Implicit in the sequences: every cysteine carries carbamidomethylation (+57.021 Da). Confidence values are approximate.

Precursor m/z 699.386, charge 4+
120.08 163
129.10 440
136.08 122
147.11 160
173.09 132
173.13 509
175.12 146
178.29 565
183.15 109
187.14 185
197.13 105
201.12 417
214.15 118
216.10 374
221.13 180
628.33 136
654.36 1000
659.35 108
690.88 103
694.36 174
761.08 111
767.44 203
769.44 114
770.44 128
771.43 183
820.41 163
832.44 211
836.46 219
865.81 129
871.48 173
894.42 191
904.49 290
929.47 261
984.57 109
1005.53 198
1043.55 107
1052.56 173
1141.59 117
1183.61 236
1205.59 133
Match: SLVTLDGGKLIHVQKWNGQETTLTR
Confidence: 90%
Mods: none | Share of listed intensity explained: 21% | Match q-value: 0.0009 | Order not shown by the fragments: S1-L2, T4-L5, D6-K9, I11-K15, W16-T24
Marked peaks:
- 173.13: a2
- 175.12: y1
- 201.12: b2
- 761.08: y20^3
- 832.44: y22^3
- 871.48: b9
- 984.57: b10
- 1205.59: y10

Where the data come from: The sample is from Mus musculus. The sample: material: chromatoid body from testis; genotype: Smg6 germ-cell conditional knockout (Ngn3-Cre); extract: DDX4 immunoprecipitation (chromatoid body isolation). Proteins were cut into peptides with trypsin. Instrument used: LTQ Orbitrap Elite. Fragmentation used: HCD.